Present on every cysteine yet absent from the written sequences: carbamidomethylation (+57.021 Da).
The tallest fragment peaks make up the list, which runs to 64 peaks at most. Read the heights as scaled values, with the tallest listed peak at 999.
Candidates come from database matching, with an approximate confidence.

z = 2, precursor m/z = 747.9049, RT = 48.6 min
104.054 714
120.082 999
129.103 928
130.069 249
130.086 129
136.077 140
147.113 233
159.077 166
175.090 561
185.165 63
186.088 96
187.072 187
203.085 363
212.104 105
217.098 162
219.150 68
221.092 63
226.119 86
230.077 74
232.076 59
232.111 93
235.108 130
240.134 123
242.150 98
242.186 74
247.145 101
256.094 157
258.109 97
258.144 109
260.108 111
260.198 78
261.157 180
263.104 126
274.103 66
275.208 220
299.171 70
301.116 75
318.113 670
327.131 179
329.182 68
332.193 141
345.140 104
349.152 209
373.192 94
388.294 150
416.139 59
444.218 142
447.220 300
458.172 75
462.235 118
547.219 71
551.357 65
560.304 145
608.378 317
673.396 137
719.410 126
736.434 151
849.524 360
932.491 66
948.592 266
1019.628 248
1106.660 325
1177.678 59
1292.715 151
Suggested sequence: MADASAVIQGYIKK
Conf.: confident, 99%
Mods: none; Chemical formula: C66H111N17O20S; Precursor mass error: +2.7 ppm; Backbone bonds with an ion: 12 of 13; Measured neutral mass: 1493.795 Da
Fragment annotation: 104.054 = Imm-M; 129.103 = y1-H2O; 130.086 = y1-NH3; 136.077 = Imm-Y; 147.113 = y1; 159.077 = internal AS; 175.090 = a2; 186.088 = internal QG; 187.072 = internal AD; 203.085 = b2; 221.092 = internal GY; 240.134 = internal SAV-H2O; 242.150 = internal IQ; 242.186 = internal IK; 256.094 = internal DAS-H2O; 258.109 = internal ADA; 258.144 = internal SAV; 274.103 = internal DAS; 275.208 = y2; 299.171 = internal IQG; 318.113 = b3; 329.182 = internal ASAV; 345.140 = internal ADAS; 349.152 = internal QGY; 388.294 = y3; 458.172 = b5-H2O; 462.235 = internal IQGY; 547.219 = b6; 551.357 = y4; 608.378 = y5; 719.410 = y6-NH3; 736.434 = y6; 849.524 = y7; 948.592 = y8; 1019.628 = y9; 1106.660 = y10; 1292.715 = y12
Looks chimeric with: FDDNACVLIDANK, charge 2, m/z 747.85; its peaks: 261.157 = y2; 263.104 = b2; 332.193 = y3; 447.220 = y4; 560.304 = y5; 932.491 = y8

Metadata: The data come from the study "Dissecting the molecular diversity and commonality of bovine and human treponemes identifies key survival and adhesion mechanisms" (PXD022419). Sample details: material: cell pellet. Protein digestion was performed with trypsin. The spectra were recorded on Q Exactive.